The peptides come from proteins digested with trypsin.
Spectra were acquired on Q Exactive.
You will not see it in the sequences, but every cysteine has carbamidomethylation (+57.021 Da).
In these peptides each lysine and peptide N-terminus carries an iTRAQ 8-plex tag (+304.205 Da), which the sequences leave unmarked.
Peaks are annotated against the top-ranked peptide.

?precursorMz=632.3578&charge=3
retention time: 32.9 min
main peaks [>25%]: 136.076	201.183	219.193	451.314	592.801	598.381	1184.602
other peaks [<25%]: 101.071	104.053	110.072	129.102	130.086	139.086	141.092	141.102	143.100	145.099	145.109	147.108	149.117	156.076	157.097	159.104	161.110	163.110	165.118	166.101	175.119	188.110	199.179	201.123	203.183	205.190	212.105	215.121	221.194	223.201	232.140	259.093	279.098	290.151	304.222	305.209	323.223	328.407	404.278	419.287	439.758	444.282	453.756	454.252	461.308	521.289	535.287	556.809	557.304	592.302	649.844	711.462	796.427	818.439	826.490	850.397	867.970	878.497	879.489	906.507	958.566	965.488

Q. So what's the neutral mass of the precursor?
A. Evaluating 3 × (m/z − 1.00728) gives 1894.052 Da.

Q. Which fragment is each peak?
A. y1 = 451.314; y2 = 598.381; y3 = 711.462; y4 = 826.490; b1 = 461.308; b6 = 906.507; b6++ = 453.756; b7++ = 535.287; b8 = 1184.602; b8++ = 592.801; b5-NH3 = 818.439; imm Y = 136.076; whole tag = 305.209

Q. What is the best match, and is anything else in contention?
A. {"RPGYGAYDIFK": 0.99}